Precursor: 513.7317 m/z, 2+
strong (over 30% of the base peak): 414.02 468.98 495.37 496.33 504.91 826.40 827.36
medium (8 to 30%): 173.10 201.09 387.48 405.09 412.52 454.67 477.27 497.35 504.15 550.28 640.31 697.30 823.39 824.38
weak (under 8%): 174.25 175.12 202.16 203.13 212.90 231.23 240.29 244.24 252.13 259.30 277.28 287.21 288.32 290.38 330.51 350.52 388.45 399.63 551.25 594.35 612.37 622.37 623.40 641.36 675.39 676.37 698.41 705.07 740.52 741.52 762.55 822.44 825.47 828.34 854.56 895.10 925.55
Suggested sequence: TVEM(+15.99)YPDR
How sure: very high, 99%
Chemical formula: C43H67N11O16S
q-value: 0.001
From protein: Sll1306 protein (sll1306, P73597)
Protein positions: 118-125
Taxon: Synechocystis sp.
Precursor neutral mass: 1025.449 Da
Peak annotations: 173.10 is a2 | 175.12 is y1 | 201.09 is b2 | 414.02 is y6++ | 477.27 is b4 | 504.91 is p-H2O++ | 550.28 is y4 | 551.25 is y4 M+1 | 612.37 is a5 | 622.37 is b5-H2O | 640.31 is b5 | 641.36 is b5 M+1 | 697.30 is y5 | 698.41 is y5 M+1 | 826.40 is y6 | 827.36 is y6 M+1

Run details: Species: Synechocystis sp. PCC 6803. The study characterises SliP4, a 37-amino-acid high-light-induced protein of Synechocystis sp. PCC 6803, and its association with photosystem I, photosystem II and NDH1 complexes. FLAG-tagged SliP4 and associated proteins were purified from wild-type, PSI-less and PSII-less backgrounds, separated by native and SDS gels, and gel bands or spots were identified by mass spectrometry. Peptides were produced with trypsin as the protease. Instrument | LTQ Orbitrap Velos. Low-resolution MS/MS; allow 0.5 m/z on fragment masses.